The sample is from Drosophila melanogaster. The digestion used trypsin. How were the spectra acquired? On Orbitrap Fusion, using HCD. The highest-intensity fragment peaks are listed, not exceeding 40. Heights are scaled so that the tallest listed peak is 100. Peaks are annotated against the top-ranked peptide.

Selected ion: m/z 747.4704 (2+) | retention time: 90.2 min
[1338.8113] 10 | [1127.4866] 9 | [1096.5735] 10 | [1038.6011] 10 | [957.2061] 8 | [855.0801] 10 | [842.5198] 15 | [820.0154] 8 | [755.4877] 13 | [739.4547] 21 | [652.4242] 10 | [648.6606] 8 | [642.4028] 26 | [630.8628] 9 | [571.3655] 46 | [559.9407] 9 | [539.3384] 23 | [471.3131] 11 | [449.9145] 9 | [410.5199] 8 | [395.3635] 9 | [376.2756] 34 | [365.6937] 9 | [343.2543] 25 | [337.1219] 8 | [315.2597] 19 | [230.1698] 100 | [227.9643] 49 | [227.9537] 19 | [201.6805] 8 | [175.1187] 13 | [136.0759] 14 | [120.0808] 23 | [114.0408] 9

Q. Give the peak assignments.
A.
immonium Y: 136.08
tag ion: 230.17
a1+: 315.26
b1+: 343.25
y1+: 376.28
y2+: 539.34
b3+: 571.37
b4+: 642.40
y3+: 652.42
y4+: 739.45
b5+: 755.49
b6+: 842.52
y7+: 1038.60

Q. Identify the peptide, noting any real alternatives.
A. [+229.1629]-LLDALSLYK[+229.1629] (high)

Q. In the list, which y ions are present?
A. y1, y2, y3, y4 and y7.

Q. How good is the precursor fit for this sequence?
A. Compared with the calculated m/z (747.4708), the error amounts to -0.5 ppm.

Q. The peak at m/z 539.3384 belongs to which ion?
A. The peak at m/z 539.3384 is assigned to y2+, which represents the last 2 residues (YK), charge 1+.